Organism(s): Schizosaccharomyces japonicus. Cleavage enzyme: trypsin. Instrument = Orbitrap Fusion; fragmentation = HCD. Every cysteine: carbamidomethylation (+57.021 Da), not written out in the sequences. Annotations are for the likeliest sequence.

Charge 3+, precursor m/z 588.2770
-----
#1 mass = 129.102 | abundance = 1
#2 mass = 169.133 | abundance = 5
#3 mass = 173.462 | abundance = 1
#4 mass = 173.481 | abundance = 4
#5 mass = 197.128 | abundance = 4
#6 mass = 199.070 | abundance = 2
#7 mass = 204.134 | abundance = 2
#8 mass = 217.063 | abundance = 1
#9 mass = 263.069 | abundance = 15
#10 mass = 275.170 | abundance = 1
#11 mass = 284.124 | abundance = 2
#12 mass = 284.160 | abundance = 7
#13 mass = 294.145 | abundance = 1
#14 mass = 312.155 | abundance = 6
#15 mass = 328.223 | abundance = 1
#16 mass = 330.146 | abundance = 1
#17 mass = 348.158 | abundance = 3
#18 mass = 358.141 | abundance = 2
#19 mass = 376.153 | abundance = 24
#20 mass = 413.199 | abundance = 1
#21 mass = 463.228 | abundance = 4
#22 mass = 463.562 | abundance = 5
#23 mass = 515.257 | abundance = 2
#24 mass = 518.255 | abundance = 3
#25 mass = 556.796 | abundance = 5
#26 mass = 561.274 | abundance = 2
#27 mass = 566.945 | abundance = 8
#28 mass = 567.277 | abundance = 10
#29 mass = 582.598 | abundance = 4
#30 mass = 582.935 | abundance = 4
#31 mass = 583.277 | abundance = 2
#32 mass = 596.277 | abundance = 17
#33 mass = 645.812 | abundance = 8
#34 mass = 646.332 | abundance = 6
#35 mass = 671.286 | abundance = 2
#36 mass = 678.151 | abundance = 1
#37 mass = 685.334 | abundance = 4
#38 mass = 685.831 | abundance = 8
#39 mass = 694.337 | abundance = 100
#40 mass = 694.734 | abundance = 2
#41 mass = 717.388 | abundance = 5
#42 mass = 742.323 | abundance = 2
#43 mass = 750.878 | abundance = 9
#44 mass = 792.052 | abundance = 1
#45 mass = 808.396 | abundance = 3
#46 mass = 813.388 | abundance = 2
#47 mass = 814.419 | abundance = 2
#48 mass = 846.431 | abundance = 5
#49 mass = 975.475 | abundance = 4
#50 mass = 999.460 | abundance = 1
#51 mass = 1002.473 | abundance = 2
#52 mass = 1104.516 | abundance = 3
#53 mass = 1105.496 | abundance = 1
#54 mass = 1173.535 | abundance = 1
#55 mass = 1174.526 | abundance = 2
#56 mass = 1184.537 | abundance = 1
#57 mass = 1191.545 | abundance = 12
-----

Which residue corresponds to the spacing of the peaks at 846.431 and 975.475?
Subtraction gives 129.044, which matches the residue mass of glutamate (E) (129.043).

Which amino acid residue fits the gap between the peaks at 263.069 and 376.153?
The observed gap, 113.084, agrees with the residue mass of leucine or isoleucine (L/I), 113.084.

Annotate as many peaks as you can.
129.102 is y1-H2O, 169.133 is int PV-CO, 197.128 is int PV, 199.070 is b2-CH4SO, 204.134 is y2, 263.069 is b2, 275.170 is y3, 284.160 is int PVS, 312.155 is b3-CH4SO, 348.158 is a3, 358.141 is b3-H2O, 376.153 is b3, 413.199 is int PVSE, 463.228 is y13^3+, 463.562 is y13^3+ M+1, 518.255 is y5, 566.945 is prec-CH4SO^3+, 567.277 is prec-CH4SO^3+ M+1, 582.598 is prec-NH3^3+, 582.935 is prec-NH3^3+ M+1, 596.277 is y11^2+, 645.812 is y12^2+, 671.286 is int PVSEEE, 685.334 is y13-H2O^2+, 685.831 is y13-NH3^2+, 694.337 is y13^2+, 717.388 is y7, 750.878 is y14^2+, 808.396 is y15^2+, 846.431 is y8, 975.475 is y9, 1104.516 is y10, 1173.535 is y11-H2O, 1174.526 is y11-NH3, 1191.545 is y11

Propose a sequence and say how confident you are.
{"M[Oxidation]DIPVSEEEAKENAGK": 0.99}